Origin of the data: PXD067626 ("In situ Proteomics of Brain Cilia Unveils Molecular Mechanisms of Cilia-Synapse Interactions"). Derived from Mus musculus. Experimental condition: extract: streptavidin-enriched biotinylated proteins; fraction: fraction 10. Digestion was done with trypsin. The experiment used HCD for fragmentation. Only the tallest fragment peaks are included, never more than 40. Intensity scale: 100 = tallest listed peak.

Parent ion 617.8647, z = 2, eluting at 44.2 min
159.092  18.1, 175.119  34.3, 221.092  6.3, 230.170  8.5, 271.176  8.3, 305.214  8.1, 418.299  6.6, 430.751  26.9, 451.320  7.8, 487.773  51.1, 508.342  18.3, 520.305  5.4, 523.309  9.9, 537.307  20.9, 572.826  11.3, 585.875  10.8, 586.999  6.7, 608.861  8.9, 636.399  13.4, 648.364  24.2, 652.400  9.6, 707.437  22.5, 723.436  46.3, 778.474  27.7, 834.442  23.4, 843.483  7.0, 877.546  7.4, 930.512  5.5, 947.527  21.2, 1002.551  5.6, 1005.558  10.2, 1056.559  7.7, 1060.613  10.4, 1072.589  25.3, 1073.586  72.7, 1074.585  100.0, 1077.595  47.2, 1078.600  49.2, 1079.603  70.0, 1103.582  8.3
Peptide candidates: {"(+304.21)-SQQWLLR": 0.99}
Mods: a TMTpro tag on the N-terminus | Molecular formula: C50[13C]7H92N14[15N]2O14 | Calculated monoisotopic mass: 1233.7154 Da | Mass error: -0.5 ppm | Order taken from the database: none
Peaks accounted for:
159.092  18.1 (immonium W), 175.119  34.3 (y1), 221.092  6.3 (?), 230.170  8.5 (?), 271.176  8.3 (y2-NH3), 305.214  8.1 (intact tag), 418.299  6.6 (?), 430.751  26.9 (?), 451.320  7.8 (?), 487.773  51.1 (?), 508.342  18.3 (?), 520.305  5.4 (b2), 523.309  9.9 (?), 537.307  20.9 (?), 572.826  11.3 (?), 585.875  10.8 (?), 586.999  6.7 (?), 608.861  8.9 (p-H2O++), 636.399  13.4 (?), 648.364  24.2 (b3), 652.400  9.6 (?), 707.437  22.5 (?), 723.436  46.3 (?), 778.474  27.7 (?), 834.442  23.4 (b4), 843.483  7.0 (y6), 877.546  7.4 (?), 930.512  5.5 (?), 947.527  21.2 (b5), 1002.551  5.6 (?), 1005.558  10.2 (?), 1056.559  7.7 (?), 1060.613  10.4 (b6), 1072.589  25.3 (?), 1073.586  72.7 (?), 1074.585  100.0 (?), 1077.595  47.2 (?), 1078.600  49.2 (?), 1079.603  70.0 (?), 1103.582  8.3 (?)